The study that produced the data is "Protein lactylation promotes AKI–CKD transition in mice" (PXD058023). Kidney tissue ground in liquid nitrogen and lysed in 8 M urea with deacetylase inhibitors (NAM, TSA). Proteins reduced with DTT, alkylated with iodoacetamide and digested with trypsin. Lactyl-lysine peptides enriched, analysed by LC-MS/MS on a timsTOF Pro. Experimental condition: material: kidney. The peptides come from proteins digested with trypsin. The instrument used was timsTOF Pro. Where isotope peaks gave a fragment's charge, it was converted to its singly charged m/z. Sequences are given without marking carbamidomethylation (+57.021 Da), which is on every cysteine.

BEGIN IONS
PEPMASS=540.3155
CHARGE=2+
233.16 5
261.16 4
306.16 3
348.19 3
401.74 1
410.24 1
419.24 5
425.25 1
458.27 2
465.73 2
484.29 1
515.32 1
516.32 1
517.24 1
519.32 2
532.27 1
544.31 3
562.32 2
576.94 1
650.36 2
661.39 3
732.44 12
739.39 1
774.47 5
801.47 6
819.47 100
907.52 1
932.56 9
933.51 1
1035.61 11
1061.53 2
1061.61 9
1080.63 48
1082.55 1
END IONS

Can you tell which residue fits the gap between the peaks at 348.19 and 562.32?
The gap equals 214.13 and corresponds to lysine (K) with hydroxyisobutyrylation, which has a residue mass of 214.13.

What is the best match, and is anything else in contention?
FLSK[hydroxyisobutyryl]VLMR
Estimated confidence: 90%
Not ruled out: n/a

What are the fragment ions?
y2 306.16, y3 419.24, y5 732.44, y6 819.47, y6 2+ 410.24, y7 932.56, b2 261.16, b3 348.19, b4 562.32, b5 661.39, b6 774.47, y6-H2O 801.47, y7-NH3 2+ 458.27, b4-H2O 544.31, a2 233.16

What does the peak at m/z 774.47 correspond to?
m/z 774.47 is b6: the first 6 residues (FLSKVL), charge 1+.